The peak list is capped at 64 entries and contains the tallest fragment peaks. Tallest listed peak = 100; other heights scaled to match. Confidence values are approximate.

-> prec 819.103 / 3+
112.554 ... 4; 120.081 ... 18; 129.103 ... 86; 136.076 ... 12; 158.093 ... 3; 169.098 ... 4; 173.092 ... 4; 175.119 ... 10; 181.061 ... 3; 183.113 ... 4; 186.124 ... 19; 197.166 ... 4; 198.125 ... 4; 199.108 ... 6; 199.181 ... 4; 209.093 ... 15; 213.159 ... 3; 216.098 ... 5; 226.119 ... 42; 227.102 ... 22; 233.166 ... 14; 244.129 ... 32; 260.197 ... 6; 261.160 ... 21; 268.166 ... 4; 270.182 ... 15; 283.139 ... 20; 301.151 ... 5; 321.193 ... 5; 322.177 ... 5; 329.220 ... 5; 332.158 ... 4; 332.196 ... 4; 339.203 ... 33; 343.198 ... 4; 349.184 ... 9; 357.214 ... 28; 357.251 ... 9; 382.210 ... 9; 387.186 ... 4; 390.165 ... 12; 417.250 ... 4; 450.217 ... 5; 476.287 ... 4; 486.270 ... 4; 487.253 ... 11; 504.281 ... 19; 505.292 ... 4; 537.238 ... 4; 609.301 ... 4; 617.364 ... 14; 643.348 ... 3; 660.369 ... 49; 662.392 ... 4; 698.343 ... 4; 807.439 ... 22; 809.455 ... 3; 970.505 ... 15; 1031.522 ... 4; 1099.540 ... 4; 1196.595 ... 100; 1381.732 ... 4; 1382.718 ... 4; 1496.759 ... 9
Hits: {"DKLFIATAVDGKPEYFPTISSR": "99%"}
Chemical formula: C113H175N27O34
Calculated mass: 2454.2795 Da
Protein's organism: Homo sapiens
Neutral mass: 2454.287 Da
Fragment assignments: 1196.60 y10+ | 660.37 y6+ | 226.12 b2-H2O+ | 339.20 b3-H2O+ | 244.13 b2+ | 357.21 b3+ | 227.10 b2-NH3+ | 807.44 y7+ | 261.16 int LF | 186.12 int GK | 504.28 b4+ | 120.08 immonium F | 970.51 y8+ | 617.36 b5+ | 233.17 int LF-CO | 136.08 immonium Y | 390.17 int PEY | 487.25 b4-NH3+ | 175.12 y1+ | 349.18 y3+ | 1496.76 y13+ | 199.11 int PT | 301.15 int DGK | 329.22 a3+ | 322.18 y6-NH3++ | 476.29 a4+ | 173.09 int AT | 486.27 b4-H2O+ | 1099.54 y9+ | 332.20 int FIA | 387.19 int TAVD | 537.24 int PEYF | 343.20 int ATAV | 1381.73 y12+ | 332.16 y3-NH3+ | 158.09 y1-NH3+ | 643.35 y6-NH3+

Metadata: The sample was obtained from Homo sapiens. MS/MS fragmentation: HCD.